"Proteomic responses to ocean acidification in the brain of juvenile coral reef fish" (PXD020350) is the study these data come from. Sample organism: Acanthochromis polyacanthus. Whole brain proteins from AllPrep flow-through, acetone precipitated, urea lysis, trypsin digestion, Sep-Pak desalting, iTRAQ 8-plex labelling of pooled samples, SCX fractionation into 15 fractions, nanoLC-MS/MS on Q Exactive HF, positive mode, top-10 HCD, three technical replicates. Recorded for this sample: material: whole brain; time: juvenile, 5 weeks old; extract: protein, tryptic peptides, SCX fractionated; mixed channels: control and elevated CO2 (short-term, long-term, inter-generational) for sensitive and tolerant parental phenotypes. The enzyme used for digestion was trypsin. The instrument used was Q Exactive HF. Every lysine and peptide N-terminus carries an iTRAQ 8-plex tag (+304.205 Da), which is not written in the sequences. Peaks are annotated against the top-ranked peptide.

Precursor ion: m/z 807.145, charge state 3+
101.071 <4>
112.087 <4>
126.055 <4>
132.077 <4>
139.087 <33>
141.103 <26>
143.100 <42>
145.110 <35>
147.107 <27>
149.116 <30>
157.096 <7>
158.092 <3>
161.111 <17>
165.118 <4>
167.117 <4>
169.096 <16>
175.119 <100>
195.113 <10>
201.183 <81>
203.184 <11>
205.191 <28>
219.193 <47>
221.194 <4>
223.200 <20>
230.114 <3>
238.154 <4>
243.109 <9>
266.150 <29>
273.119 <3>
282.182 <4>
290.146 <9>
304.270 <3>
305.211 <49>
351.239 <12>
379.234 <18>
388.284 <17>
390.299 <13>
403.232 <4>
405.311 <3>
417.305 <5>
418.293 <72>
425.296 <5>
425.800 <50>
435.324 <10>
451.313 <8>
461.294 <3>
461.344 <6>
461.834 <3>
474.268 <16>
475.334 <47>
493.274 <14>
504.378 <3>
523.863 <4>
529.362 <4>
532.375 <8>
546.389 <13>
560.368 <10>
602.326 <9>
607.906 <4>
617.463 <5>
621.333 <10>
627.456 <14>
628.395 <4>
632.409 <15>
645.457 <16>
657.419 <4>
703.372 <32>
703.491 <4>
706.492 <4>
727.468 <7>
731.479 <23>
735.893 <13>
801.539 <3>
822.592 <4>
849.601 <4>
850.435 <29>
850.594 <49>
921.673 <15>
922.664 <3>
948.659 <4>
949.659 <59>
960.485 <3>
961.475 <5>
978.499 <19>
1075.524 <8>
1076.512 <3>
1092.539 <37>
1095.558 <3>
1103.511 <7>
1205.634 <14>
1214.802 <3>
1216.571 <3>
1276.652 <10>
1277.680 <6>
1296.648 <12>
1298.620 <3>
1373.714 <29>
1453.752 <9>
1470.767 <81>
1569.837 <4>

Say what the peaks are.
Imm-Q 101.071
Imm-R-NH3 112.087
int PA-CO 141.103
y1-NH3 158.092
int PP-CO 167.117
int PA 169.096
y1 175.119
int PP 195.113
int TQ 230.114
int NQ 243.109
int PPA 266.150
y2-NH3 273.119
int PAI 282.182
y2 290.146
tag ion 305.211
int PPAI 379.234
a1 390.299
y3 403.232
b1 418.293
b2^2 425.800
y4 474.268
b3^2 475.334
int PPAIN 493.274
int KV-CO 504.378
b4^2 523.863
int KV 532.375
y5 602.326
b6^2 607.906
int PPAINQ 621.333
y6 703.372
y13^2 735.893
a2 822.592
y7 850.435
b2 850.594
a3 921.673
b3 949.659
y8-H2O 960.485
y8-NH3 961.475
y8 978.499
y9-NH3 1075.524
y9 1092.539
y10 1205.634
b6 1214.802
y11 1276.652
y12 1373.714
y13-NH3 1453.752
y13 1470.767
y14 1569.837

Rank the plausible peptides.
LKVPPAINQFTQALDR (0.99)

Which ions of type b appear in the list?
b1, b2, b3, b4 and b6.

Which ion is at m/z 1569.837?
The signal at m/z 1569.837 corresponds to y14, namely the last 14 residues (VPPAINQFTQALDR), charge 1+.

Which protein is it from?
60S ribosomal protein L7a (A0A3Q1GT63), residues 74 to 89.

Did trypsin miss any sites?
It contains 1, located after K2.